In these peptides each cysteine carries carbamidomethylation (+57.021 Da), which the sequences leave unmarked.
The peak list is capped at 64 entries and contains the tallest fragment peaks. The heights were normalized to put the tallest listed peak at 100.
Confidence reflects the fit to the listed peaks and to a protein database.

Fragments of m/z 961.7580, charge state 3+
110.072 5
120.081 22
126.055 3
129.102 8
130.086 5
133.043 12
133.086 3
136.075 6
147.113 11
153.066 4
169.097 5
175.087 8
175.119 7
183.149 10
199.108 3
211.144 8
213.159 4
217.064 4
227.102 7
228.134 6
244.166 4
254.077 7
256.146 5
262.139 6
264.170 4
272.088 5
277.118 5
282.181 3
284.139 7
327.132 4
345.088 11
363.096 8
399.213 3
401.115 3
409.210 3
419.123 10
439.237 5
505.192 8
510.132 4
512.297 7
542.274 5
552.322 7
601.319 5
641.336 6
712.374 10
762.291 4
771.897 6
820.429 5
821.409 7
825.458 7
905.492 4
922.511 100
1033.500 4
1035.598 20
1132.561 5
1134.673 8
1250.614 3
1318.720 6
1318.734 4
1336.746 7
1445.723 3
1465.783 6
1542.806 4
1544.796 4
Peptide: DSCM(ox)PEYDEQFEW(ox)VIPLAELHSR
Confidence: 0.90
Other candidates: none found
Calculated monoisotopic mass: 2882.2527 Da | Intensity explained: 63% | Bonds covered: 13 of 22 | Measured neutral mass: 2882.252 Da | Order taken from the database: D1-C3, P5-F11, H21-S22
Matched peaks:
175.119 → y1
399.213 → y3
512.297 → y4
641.336 → y5
712.374 → y6
825.458 → y7
922.511 → y8
1035.598 → y9
1134.673 → y10
1336.746 → y11
1465.783 → y12
363.096 → b3
510.132 → b4
905.492 → y8-NH3
1318.720 → y11-H2O
345.088 → b3-H2O
183.149 → internal-IP-CO
199.108 → internal-PE-CO
211.144 → internal-IP
213.159 → internal-VI
227.102 → internal-PE
277.118 → internal-FE
282.181 → internal-PLA
505.192 → internal-PEYD
762.291 → internal-PEYDEQ
110.072 → immonium H
120.081 → immonium F
133.043 → immonium C(cam)
136.075 → immonium Y

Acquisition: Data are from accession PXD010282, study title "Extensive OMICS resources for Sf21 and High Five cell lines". Species in the dataset: Spodoptera frugiperda and Trichoplusia ni. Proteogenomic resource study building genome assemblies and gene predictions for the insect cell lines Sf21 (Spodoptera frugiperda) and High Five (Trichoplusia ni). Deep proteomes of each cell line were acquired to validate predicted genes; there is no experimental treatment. Peptides were produced with trypsin as the protease. These are deconvoluted peaks, so an ion of higher charge, the precursor included, can appear at its 1+ m/z.